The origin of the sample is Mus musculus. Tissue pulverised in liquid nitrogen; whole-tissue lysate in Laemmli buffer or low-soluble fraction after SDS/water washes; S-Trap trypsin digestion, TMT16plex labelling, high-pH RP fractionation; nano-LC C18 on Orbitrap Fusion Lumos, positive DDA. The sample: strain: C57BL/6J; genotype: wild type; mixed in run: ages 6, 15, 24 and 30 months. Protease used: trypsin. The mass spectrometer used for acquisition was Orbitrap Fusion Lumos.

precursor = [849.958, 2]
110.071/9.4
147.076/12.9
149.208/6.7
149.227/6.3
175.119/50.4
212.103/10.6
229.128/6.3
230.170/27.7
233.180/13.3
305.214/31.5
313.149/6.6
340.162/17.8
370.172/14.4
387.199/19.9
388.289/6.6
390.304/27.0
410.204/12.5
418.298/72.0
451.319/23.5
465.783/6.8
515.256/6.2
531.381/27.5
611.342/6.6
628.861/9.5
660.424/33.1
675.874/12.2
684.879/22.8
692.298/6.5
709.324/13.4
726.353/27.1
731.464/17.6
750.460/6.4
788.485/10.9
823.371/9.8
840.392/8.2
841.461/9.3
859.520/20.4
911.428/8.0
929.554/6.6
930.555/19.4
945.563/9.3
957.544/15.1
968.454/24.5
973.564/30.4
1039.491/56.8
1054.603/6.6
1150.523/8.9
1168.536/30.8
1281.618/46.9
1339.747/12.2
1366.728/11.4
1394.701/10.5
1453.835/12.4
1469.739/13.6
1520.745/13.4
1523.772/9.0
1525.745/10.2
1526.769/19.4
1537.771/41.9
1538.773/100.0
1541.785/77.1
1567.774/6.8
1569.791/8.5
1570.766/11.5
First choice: [TMTpro]-LLEAGANPNQPDR
Probability: 99%
Modified residues: a TMTpro tag on the N-terminus
Chemical formula: C66[13C]7H120N20[15N]2O24
Theoretical neutral mass: 1697.9021 Da
Explained intensity: 51%
Cleavages seen: 10 of 12
Protein: Neurogenic locus notch homolog protein 4 (Notch4, P31695)
Location: 1648-1660
Precursor neutral mass: 1697.901 Da
Order not fixed by the main ion series: P8-N9, P11-D12
Annotated peaks: 175.119 [y1], 212.103 [internal NP], 305.214 [tag ion], 340.162 [internal PNQ], 370.172 [y3-NH3], 387.199 [y3], 390.304 [a1], 418.298 [b1], 515.256 [y4], 531.381 [b2], 660.424 [b3], 709.324 [y6-NH3], 726.353 [y6], 731.464 [b4], 788.485 [b5], 823.371 [y7-NH3], 840.392 [y7], 859.520 [b6], 911.428 [y8], 945.563 [a7], 968.454 [y9], 973.564 [b7], 1039.491 [y10], 1150.523 [y11-H2O], 1168.536 [y11], 1281.618 [y12]